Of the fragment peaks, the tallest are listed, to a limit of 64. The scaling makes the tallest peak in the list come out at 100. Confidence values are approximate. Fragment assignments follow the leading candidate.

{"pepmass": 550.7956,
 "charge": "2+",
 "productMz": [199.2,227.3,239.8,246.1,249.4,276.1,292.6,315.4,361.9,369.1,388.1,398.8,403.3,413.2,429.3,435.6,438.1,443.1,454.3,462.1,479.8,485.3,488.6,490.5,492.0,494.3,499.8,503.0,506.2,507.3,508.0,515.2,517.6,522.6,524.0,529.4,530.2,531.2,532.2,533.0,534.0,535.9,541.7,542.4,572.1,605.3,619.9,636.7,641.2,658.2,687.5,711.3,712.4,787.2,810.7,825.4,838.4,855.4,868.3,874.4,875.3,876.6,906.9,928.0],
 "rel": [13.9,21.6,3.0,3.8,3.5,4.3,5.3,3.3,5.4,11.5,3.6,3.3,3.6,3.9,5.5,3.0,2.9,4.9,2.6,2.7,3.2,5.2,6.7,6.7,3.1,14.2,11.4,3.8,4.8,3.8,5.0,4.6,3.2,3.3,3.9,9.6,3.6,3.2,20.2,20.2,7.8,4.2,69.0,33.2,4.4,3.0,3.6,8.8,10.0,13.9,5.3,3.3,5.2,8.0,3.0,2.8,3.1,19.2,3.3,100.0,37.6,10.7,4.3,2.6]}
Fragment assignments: [(199.2, "a_2"), (227.3, "b_2"), (246.1, "y_2"), (443.1, "b_4"), (494.3, "y_9²⁺"), (529.4, "y_5"), (530.2, "y_5 iso1"), (541.7, "precursor-H2O²⁺"), (572.1, "b_5"), (641.2, "y_6-NH3 or a_6"), (658.2, "y_6"), (855.4, "b_8"), (874.4, "y_8"), (875.3, "y_8 iso1")]
Proposed sequence: LLSEEPADVK (prob. 99%)
Molecular formula: C48H81N11O18
Precursor error: +0.5 ppm
Explained intensity: 53%
Backbone bonds with an ion: 5 of 9
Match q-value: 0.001
From protein: Phospholipase/carboxylesterase/thioesterase domain-containing protein (KP509_15G042600, A0A8T2T3U0)
Residues: 137-146
Species: Ceratopteris richardii
Observed mass: 1099.577 Da
Residues whose order the peaks leave open: S3-E4, P6-D8, V9-K10

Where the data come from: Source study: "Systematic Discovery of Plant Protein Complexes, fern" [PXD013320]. The origin of the sample is Ceratopteris richardii. Sample conditions: run type: fraction series; material: frond extract; extract: native extract, size exclusion chromatography. The digestion used trypsin. Instrument used: Orbitrap Fusion. MS2 resolution: low (0.5 m/z tolerance).